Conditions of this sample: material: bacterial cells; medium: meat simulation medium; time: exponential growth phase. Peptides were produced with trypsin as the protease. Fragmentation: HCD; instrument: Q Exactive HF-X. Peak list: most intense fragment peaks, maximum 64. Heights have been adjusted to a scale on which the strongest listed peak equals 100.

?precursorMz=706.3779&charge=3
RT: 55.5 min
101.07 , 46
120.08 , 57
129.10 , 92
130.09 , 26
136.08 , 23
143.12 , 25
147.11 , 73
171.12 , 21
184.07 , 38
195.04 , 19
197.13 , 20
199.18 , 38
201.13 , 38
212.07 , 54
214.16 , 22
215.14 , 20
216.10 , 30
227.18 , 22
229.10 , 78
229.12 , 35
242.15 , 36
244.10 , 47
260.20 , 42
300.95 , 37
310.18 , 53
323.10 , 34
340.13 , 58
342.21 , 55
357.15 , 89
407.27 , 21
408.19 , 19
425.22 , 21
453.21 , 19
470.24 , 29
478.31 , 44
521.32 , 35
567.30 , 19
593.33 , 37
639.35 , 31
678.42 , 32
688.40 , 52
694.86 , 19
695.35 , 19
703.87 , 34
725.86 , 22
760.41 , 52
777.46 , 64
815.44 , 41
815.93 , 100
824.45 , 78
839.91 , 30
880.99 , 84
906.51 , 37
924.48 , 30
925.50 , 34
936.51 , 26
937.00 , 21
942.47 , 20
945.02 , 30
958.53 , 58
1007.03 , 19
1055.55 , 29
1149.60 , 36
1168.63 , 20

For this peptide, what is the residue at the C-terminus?
Lysine (K).

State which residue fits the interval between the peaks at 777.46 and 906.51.
The step is 129.05; glutamate (E) has residue mass 129.04 and matches it.

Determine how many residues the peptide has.
A total of 18 residues.

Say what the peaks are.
{"y1 +K": 147.11, "y2 +L": 260.20, "y3 +F": 407.27, "y4 +A": 478.31, "y5 +D": 593.33, "y7 +AL": 777.46, "y8 +E": 906.51, "y10 +DQ": 1149.60, "y11^2 +K": 639.35, "y12^2 +E": 703.87, "y13^2 +L": 760.41, "y14^2 +Q": 824.45, "y15^2 +I": 880.99, "y16^2 +Q": 945.02, "b2 +NN": 229.10, "b4 +QI": 470.24, "y1-H2O": 129.10, "y1-NH3": 130.09, "y6-H2O": 688.40, "y12-H2O^2": 694.86, "y12-NH3^2": 695.35, "y14-H2O^2": 815.44, "y14-NH3^2": 815.93, "y16-NH3^2": 936.51, "b2-NH3": 212.07, "b3-NH3": 340.13, "b4-NH3": 453.21, "LD-CO internal": 201.13, "QI-CO internal": 214.16, "DQ-CO internal": 216.10, "LD internal": 229.12, "QI internal": 242.15, "DQ internal": 244.10, "Q immonium": 101.07, "F immonium": 120.08}

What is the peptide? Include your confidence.
NNQIQLEKDQEALDAFLK
Conf.: high
Competing matches: nothing close

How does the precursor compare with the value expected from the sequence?
Calculated m/z 706.3673 implies an error of +15.0 ppm.

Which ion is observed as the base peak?
The peak at m/z 815.93 belongs to y14-NH3^2, i.e. the last 14 residues (QLEKDQEALDAFLK), charge 2+ after loss of ammonia.

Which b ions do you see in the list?
b2 and b4.

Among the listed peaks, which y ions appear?
y1, y2, y3, y4, y5, y7, y8, y10, y11, y12, y13, y14, y15 and y16.